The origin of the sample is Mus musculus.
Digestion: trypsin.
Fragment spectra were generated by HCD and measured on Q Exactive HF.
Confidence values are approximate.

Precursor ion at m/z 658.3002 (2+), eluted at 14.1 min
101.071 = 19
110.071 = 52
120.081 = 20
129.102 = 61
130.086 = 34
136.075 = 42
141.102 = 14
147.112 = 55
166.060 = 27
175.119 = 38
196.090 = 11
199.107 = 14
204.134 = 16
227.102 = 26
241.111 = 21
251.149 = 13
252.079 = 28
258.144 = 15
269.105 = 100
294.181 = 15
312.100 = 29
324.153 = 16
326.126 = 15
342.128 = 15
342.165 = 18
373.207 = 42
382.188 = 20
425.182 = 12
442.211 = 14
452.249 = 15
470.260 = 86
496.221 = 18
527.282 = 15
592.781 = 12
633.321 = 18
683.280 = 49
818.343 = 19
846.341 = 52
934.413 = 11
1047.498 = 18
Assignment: MHLED[Carbamidomethyl]YPPEK - 0.35; MHLE[Carbamidomethyl]DYPPEK - 0.35
Observed mass: 1314.586 Da
Fragment assignments (first sequence): b2+ = 269.105, y4+ = 470.260, y1-H2O+ = 129.102, y1+ = 147.112, imm. H = 110.071, b6+ = 846.341, b5+ = 683.280, imm. Y = 136.075, y3+ = 373.207, y1-NH3+ = 130.086, int PE = 227.102, a2+ = 241.111, b3+ = 382.188, a6+ = 818.343, y8+ = 1047.498, y5+ = 633.321, int PPE = 324.153, y4-H2O+ = 452.249, y2-H2O+ = 258.144, int PE-CO = 199.107, int HL = 251.149, y9++ = 592.781, y7+ = 934.413